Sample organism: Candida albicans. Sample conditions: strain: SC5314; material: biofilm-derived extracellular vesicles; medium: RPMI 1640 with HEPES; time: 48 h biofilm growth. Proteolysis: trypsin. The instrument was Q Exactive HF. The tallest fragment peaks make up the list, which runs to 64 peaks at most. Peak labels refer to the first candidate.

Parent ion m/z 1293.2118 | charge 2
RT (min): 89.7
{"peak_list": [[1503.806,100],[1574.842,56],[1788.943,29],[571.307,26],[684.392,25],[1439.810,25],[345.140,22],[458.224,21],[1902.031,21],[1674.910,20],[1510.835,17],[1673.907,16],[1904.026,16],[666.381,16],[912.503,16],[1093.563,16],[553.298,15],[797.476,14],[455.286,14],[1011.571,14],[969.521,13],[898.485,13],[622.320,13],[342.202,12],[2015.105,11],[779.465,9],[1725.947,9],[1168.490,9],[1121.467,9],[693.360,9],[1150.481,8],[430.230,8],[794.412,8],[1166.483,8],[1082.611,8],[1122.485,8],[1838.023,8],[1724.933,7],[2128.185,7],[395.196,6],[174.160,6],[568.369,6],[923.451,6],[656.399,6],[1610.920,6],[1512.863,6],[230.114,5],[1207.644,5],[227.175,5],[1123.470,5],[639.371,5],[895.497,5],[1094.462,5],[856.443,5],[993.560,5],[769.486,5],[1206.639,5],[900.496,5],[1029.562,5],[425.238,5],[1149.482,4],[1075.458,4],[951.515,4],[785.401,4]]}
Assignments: 1503.81 = y15, 1574.84 = y16, 1788.94 = y18, 571.31 = b5, 684.39 = b6, 1439.81 = y15-CH4SO, 345.14 = b3, 458.22 = b4, 1902.03 = y19, 1674.91 = y17 iso1, 1673.91 = y17, 666.38 = b6-H2O, 912.50 = b8, 1093.56 = y11, 553.30 = b5-H2O, 797.48 = b7, 455.29 = int(DLLL), 1011.57 = b9, 622.32 = y6, 342.20 = int(DLL), 2015.11 = y20, 779.47 = b7-H2O, 1725.95 = y18-CH4SO iso1, 693.36 = y7, 430.23 = a4, 794.41 = y8, 1082.61 = b10, 1838.02 = y19-CH4SO, 1724.93 = y18-CH4SO, 2128.19 = y21, 395.20 = y3, 923.45 = y9, 656.40 = a6, 230.11 = b2, 1207.64 = y12 iso1, 227.18 = int(LL), 993.56 = b9-H2O, 769.49 = a7, 1206.64 = y12, 1029.56 = y11-CH4SO, 951.52 = y19^2
First choice: TQDLLLLDVAPLSLGIETAGGIM(+15.99)TK (confidence 0.50); TQDILLLDVAPLSLGIETAGGIM(+15.99)TK (confidence 0.50)
The sequence fits with Ile and with Leu.
Neutral mass: 2584.409 Da